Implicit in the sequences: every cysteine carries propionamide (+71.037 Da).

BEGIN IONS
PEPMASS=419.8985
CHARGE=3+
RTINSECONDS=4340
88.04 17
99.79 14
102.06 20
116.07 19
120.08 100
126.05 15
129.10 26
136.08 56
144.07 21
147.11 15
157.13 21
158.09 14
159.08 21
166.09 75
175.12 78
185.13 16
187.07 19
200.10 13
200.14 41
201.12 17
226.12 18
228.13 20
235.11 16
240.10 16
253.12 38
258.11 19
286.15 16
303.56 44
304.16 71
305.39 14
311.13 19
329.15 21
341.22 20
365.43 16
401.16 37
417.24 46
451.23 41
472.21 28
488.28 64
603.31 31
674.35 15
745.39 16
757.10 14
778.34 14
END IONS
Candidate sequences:
1) NLLTAAADAIER (prob. 99%)
Chemical formula: C53H92N16O19
Matched intensity: 40%
Bonds covered: 9 of 11
Organism: Bos taurus
Stretches of unproven order: N1-L2, T4-A5
Assignments:
ion	m/z
immonium D	88.04
immonium E	102.06
y1-17	158.09
y1	175.12
a2	200.14
b2	228.13
AAD internal	258.11
y2-18	286.15
y2	304.16
AAAD internal	329.15
b3	341.22
y3	417.24
y4	488.28
y5	603.31
y6	674.35
y7	745.39

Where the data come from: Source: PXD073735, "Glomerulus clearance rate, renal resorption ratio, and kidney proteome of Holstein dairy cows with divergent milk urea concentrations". Sample origin: Bos taurus. The peptides result from digestion with trypsin. MS instrument: Q Exactive HF.